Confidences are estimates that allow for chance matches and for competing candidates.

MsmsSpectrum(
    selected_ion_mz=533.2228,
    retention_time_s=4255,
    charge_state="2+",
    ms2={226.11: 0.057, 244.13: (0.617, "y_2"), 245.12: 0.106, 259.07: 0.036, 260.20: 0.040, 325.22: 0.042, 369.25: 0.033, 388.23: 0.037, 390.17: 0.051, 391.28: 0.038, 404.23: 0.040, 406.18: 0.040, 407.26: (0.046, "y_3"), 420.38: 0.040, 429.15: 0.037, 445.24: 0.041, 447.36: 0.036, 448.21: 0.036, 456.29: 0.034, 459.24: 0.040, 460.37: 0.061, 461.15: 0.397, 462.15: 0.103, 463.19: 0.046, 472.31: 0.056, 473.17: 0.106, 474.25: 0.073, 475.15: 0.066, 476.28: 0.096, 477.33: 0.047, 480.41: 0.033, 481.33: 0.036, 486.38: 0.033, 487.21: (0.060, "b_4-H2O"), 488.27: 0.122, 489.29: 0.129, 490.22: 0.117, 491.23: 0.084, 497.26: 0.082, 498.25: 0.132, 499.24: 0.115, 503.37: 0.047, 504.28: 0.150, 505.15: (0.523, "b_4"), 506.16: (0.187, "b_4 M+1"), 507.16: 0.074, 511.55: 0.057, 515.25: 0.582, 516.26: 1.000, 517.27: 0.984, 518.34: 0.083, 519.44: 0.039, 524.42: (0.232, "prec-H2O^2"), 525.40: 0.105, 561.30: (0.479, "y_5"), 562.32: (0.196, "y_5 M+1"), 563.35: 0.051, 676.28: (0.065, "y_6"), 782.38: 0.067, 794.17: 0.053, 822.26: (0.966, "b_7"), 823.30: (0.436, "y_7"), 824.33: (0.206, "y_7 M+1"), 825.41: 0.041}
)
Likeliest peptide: [Gln->pyro-Glu]-QMM[Oxidation]DPGYPK
Conf.: leaning, 80%
Other candidates: [Gln->pyro-Glu]-QM[Oxidation]MDPGYPK (doubtful, 20%)
Positional isomers that this scan does not fully resolve.

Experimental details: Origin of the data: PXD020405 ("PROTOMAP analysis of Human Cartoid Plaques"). Organism of origin: Homo sapiens. 100 µg protein extract separated on 10% SDS-PAGE; each lane cut into 22 bands, in-gel trypsin digestion; label-free LC-MS/MS on LTQ or LTQ Orbitrap Velos. Sample details: material: carotid atherosclerotic plaque tissue; clinical group: carotid atherosclerosis; method: SDS-PAGE in-gel tryptic digest, label-free LC-MS/MS; fraction: gel band 20. The protein sample was treated with trypsin for digestion. Ions fragmented via CID. Fragment m/z values are accurate only to about 0.5.